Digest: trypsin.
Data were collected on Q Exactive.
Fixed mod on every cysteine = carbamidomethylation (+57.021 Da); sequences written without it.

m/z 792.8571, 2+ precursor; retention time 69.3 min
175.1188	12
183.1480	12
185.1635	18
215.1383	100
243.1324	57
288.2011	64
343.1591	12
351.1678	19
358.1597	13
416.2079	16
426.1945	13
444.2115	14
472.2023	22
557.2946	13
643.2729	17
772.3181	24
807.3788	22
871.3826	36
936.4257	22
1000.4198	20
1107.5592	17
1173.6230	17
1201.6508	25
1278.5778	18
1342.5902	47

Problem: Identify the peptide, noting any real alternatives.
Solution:
- IEDGGIEVEYEGM(+15.99)K, 99%

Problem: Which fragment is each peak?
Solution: a2 = 215.1383, b2 = 243.1324, y7 = 871.3826, y6 = 772.3181, b5 = 472.2023, y8-CH4SO = 936.4257, y8 = 1000.4198, y3 = 351.1678, y12-CH4SO = 1278.5778, y5 = 643.2729, b3 = 358.1597, internal-DGGI = 343.1591